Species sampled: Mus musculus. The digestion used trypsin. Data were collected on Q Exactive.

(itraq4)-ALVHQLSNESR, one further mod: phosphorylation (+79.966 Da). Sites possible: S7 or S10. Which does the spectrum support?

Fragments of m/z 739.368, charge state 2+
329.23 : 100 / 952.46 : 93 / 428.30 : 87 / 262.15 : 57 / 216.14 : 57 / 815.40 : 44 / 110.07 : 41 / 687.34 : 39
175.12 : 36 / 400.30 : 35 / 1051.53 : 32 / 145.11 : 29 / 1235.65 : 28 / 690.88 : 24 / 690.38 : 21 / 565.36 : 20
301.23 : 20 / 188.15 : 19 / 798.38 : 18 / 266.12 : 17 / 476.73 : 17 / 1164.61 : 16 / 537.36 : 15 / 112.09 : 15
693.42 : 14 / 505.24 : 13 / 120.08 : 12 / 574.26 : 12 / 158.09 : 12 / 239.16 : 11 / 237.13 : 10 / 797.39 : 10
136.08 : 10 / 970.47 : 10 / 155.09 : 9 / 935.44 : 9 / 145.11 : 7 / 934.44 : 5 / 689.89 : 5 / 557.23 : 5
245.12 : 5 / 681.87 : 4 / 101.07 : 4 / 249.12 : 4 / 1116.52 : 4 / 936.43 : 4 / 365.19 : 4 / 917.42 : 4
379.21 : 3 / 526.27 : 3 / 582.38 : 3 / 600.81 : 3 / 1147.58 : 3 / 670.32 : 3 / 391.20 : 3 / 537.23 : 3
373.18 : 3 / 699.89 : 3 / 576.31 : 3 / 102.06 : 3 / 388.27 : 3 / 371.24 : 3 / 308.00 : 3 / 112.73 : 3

On the basis of y(2) at 262.15, y(3) at 391.20 and y(4) at 505.24, the site that fits is S7, not S10. It sits on S7: (itraq4)-ALVHQLS(ph)NESR.

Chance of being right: 99%
Fragment annotation:
Q immonium: 101.07
E immonium: 102.06
H immonium: 110.07
R-NH3 immonium: 112.09
intact tag: 145.11
y(1)-NH3: 158.09
y(1): 175.12
a(1): 188.15
b(1): 216.14
internal-VH: 237.13
y(2)-NH3: 245.12
y(2): 262.15
internal-HQ: 266.12
a(2): 301.23
b(2): 329.23
internal-VHQ: 365.19
y(3)-H2O: 373.18
internal-HQL: 379.21
y(3): 391.20
a(3): 400.30
b(3): 428.30
y(8)-H3PO4^2+: 476.73
y(4): 505.24
y(9)-H3PO4^2+: 526.27
a(4): 537.36
b(4): 565.36
y(5)-H3PO4: 574.26
y(6)-H3PO4: 687.34
prec-H3PO4^2+: 690.38
prec-H3PO4^2+ isotope: 690.88
b(5): 693.42
y(7)-H3PO4: 815.40
y(8)-H3PO4: 952.46
y(9)-H3PO4: 1051.53
y(10)-H3PO4: 1164.61